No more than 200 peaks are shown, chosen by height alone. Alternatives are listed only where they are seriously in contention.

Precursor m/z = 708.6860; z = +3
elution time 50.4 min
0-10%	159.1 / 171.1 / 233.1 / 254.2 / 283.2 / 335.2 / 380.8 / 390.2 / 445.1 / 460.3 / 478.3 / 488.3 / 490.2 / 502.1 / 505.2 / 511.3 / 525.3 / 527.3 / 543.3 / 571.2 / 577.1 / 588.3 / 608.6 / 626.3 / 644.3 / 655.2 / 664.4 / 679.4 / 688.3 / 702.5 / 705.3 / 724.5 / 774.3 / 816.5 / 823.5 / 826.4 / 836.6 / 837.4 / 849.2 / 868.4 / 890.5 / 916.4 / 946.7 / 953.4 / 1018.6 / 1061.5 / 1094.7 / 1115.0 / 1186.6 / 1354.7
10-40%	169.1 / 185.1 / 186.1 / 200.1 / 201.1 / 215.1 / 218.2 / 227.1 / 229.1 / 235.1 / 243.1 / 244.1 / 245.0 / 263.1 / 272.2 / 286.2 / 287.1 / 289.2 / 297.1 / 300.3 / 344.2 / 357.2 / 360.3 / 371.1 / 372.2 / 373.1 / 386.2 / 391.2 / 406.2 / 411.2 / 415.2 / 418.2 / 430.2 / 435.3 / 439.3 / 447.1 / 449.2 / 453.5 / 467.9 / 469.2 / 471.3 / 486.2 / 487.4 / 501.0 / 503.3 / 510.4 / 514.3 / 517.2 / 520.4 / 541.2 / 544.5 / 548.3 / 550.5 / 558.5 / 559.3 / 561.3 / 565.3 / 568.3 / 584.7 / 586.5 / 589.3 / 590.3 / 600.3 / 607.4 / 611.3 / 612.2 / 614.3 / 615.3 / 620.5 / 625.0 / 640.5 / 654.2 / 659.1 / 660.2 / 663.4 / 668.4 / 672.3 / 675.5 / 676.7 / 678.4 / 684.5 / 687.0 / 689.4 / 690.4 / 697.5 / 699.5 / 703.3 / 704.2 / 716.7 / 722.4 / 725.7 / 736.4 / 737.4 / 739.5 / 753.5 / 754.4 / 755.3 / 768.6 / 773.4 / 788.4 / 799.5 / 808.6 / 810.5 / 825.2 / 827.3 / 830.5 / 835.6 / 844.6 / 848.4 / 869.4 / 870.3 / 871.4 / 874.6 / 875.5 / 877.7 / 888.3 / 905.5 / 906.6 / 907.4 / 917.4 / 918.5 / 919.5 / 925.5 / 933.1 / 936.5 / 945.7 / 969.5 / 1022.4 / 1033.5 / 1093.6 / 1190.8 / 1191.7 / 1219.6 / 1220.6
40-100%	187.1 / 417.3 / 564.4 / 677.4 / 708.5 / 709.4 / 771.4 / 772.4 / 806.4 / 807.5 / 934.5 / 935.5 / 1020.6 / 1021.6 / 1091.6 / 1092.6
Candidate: ANNM(ox)PAGVYVADVELFGAAAK
P(correct): 0.99
Elemental formula: C94H146N24O30S | Monoisotopic mass: 2123.0357 Da | Precursor mass error: +0.2 ppm | Matched intensity: 33% | Bonds covered: 15 of 20 | Taxon: Ruminiclostridium cellulolyticum
Peak assignments:
218.2  y2
289.2  y3
360.3  y4
417.3  y5
418.2  y5 13C
447.1  b4
517.2  b10²⁺
527.3  b5-NH3
564.4  y6
565.3  y6 13C
615.3  b6
672.3  b7
677.4  y7
678.4  y7 13C
724.5  b14²⁺
754.4  b8-NH3
771.4  b8
806.4  y8
807.5  y8 13C
905.5  y9
916.4  b9-H2O
917.4  b9-NH3
934.5  b9
935.5  b9 13C
1020.6  y10
1033.5  b10
1091.6  y11
1092.6  y11 13C
1219.6  b12
1220.6  b12 13C

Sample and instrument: Sample details: organism: Ruminiclostridium cellulolyticum + Desulfovibrio vulgaris + Methanospirillum hungatei + Methanosaeta concilii; strain: H10 + Hildenborough + JF-1 + GP6; material: cells (quad-culture cell pellet); medium: modified VM medium with 10 g/L cellulose. Protease for the digest: trypsin. The measurements used LTQ Orbitrap Elite as the mass spectrometer and HCD for fragmentation. MS2 resolution: low (0.5 m/z tolerance).